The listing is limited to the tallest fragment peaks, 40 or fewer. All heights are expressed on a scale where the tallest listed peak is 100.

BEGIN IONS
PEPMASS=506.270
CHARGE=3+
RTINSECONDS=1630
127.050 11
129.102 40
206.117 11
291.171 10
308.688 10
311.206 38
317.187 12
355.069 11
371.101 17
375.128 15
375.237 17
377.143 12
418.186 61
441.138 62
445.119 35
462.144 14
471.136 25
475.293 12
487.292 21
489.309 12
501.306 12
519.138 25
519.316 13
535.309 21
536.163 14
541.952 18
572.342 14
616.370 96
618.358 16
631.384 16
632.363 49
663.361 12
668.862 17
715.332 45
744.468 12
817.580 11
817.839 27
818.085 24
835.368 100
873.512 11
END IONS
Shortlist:
* GDDDLKELGAKLSR [strong, 90%]
Protein: FAD-dependent oxygenase, putative (AFUA_3G00840, Q4WFW0) | Order not fixed by the main ion series: G1-L5, G9-K11, L12-R14
Peak identities: y3 at 375.237, y9²⁺ at 501.306, y6 at 631.384, y7 at 744.468, y8 at 873.512

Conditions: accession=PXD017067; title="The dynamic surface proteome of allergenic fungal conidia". The study profiles surface-exposed and secreted proteins of allergenic fungal conidia by trypsin shaving, comparing the Aspergillus fumigatus surface proteome across growth temperatures and germination stages, and extends the comparison to Alternaria alternata, Penicillium rubens and Cladosporium herbarum. Proteins were digested with trypsin. Measurements were performed with Q Exactive as the instrument.